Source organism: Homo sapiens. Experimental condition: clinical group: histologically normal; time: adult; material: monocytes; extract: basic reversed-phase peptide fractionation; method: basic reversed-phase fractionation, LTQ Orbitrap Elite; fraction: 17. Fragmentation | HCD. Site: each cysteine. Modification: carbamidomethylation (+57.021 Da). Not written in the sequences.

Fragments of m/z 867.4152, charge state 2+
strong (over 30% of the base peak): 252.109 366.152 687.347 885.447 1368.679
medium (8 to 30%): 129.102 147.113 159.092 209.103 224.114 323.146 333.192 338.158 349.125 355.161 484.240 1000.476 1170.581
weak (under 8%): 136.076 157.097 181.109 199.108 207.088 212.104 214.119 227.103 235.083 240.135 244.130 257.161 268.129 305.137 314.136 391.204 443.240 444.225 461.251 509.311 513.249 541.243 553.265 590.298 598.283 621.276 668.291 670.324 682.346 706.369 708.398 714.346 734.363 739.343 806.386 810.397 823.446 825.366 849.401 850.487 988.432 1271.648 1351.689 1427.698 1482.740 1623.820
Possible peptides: {"[Carbamyl]-AHNPTGIDPTPEQWK": 0.99}
Chemical formula: C76H112N22O25
Explained intensity: 74%
Bond coverage: 12 of 14
From protein: Aspartate aminotransferase, cytoplasmic (GOT1, P17174)
Residues: 193-207
Organism: Homo sapiens
Order taken from the database: P4-T5, P9-T10
Fragment assignments: 129.10 = y1-H2O | 147.11 = y1 | 159.09 = W immonium | 199.11 = int PT | 212.10 = int NP | 224.11 = a2 | 227.10 = int PE | 252.11 = b2 | 314.14 = int DPT | 333.19 = y2 | 338.16 = a3 | 349.13 = b3-NH3 | 355.16 = int PEQ | 366.15 = b3 | 443.24 = y3-H2O | 444.23 = y3-NH3 | 461.25 = y3 | 484.24 = int PTGID | 541.24 = int PEQW | 553.27 = int PTPEQ | 590.30 = y4 | 621.28 = b6 | 670.32 = y5-NH3 | 687.35 = y5 | 706.37 = a7 | 734.36 = b7 | 739.34 = int PTPEQW | 810.40 = y14(2+) | 885.45 = y7 | 1000.48 = y8 | 1170.58 = y10 | 1368.68 = y12 | 1482.74 = y13